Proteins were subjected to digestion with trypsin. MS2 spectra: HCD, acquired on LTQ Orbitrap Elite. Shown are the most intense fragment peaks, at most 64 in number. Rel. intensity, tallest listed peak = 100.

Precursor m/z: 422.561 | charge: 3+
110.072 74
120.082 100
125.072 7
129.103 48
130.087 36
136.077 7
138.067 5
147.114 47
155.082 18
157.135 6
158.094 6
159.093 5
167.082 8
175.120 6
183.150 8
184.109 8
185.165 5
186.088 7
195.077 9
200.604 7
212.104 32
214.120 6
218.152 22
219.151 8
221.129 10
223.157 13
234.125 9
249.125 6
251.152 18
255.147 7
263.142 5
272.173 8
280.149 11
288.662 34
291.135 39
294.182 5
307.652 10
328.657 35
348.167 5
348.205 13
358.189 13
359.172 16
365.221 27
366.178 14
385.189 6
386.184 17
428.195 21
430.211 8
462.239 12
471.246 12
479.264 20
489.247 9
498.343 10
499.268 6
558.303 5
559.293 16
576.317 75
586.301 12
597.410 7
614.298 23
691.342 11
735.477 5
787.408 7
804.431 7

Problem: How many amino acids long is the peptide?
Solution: Number of residues: 11.

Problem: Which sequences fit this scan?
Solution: {"NPLHIDPNFAK": "very high, 99%"}

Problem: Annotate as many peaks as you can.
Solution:
110.072  H immonium
120.082  F immonium
129.103  y1-H2O
130.087  y1-NH3
147.114  y1
184.109  a2
195.077  b2-NH3
212.104  b2
218.152  y2
223.157  int LH-CO
251.152  int LH
280.149  y5-NH3^2+
288.662  y5^2+
348.205  int PLH
359.172  int PNF
365.221  y3
366.178  int HID
430.211  int PNFA
462.239  y4-NH3
471.246  y8^2+
479.264  y4
558.303  b5-NH3
559.293  y5-NH3
576.317  y5
691.342  y6
787.408  b7
804.431  y7

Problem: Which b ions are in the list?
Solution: b2 and b7.

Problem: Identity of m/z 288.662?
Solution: m/z 288.662 is labelled y5^2+, which refers to the last 5 residues (PNFAK), charge 2+.